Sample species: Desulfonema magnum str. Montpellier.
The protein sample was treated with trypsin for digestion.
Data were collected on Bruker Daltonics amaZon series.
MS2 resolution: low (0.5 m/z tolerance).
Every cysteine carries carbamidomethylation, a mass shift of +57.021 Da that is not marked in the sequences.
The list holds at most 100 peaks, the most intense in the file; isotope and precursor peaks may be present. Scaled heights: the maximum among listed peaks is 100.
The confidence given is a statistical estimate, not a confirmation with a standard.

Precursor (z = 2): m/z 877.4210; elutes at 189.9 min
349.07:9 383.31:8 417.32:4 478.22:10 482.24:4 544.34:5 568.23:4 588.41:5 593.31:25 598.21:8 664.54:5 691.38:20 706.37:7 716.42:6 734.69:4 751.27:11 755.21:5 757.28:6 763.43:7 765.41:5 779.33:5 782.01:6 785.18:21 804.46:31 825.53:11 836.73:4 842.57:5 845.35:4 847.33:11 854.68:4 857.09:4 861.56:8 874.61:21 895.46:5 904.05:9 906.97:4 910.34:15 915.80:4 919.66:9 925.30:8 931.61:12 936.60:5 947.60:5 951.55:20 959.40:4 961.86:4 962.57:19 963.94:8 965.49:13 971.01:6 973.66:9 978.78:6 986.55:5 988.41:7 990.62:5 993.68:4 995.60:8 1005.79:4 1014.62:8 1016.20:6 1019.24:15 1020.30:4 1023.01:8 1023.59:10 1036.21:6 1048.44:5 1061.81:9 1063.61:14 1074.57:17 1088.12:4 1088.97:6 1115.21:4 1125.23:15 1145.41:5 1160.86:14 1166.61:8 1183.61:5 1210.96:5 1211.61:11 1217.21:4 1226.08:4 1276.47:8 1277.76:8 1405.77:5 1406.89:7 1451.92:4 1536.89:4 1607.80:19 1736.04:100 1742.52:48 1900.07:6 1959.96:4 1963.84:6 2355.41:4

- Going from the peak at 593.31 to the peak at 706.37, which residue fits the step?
  That is a gap of 113.06, so it matches leucine or isoleucine (L/I) (residue mass 113.08).

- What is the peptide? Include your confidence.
  IAVMEFLDELDEMAK, near certain

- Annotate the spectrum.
  * 349.07 = y3 +MAK
* 478.22 = y4 +E
* 593.31 = y5 +D
* 706.37 = y6 +L
* 1063.61 = y9 +LDE
* 544.34 = b5
* 691.38 = b6 +F
* 804.46 = b7 +L
* 919.66 = b8 +D
* 1048.44 = b9 +E
* 1405.77 = b12 +LDE
* 1607.80 = b14 +MA

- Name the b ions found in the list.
  b5, b6, b7, b8, b9, b12 and b14.

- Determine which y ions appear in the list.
  y3, y4, y5, y6 and y9.

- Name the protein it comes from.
  Shikimate dehydrogenase (NADP(+)) (aroE2, A0A975BM71), residues 70 to 84.

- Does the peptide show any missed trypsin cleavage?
  Zero missed sites.